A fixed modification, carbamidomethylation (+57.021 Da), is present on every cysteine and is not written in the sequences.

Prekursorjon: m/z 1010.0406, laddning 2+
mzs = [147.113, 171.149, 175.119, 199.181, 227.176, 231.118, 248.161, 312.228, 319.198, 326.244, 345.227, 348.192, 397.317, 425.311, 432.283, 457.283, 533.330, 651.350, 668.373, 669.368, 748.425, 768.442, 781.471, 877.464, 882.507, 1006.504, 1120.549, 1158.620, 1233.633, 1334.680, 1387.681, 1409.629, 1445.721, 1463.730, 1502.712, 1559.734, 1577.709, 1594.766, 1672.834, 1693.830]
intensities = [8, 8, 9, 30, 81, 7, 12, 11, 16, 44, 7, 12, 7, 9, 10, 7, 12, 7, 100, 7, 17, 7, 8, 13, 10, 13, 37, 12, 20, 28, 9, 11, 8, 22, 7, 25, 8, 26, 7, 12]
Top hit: ILVVMETLNEESQTLATK
How sure: 99%
Mods: none; Precursor error: +3.0 ppm; Share of listed intensity explained: 63%; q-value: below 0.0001
Fragment annotation:
227.176 b2
326.244 b3
1120.549 y10
199.181 a2
1334.680 y12
1594.766 y14
1463.730 y13
1233.633 y11
748.425 y7
319.198 y3
877.464 y8
1006.504 y9
533.330 y5
248.161 y2
1693.830 y15
312.228 int(LVV)
432.283 y4
425.311 b4
147.113 y1
1445.721 y13-H2O
231.118 int(VM)
397.317 a4
Probable co-eluting peptide: ALYLGDNDFETLPPEIGR (2+, m/z 1010.51): y1 175.119, y3 345.227, b3 348.192, y6 668.373, y8 882.507, y10 1158.620, y12 1387.681, y13 1502.712, y14 1559.734

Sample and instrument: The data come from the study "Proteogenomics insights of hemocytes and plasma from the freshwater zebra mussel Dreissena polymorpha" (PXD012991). The analysed material came from Dreissena polymorpha. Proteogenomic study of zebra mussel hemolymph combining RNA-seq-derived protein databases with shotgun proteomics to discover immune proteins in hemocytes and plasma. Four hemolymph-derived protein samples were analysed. Digestion: trypsin. Analysis was carried out on Q Exactive.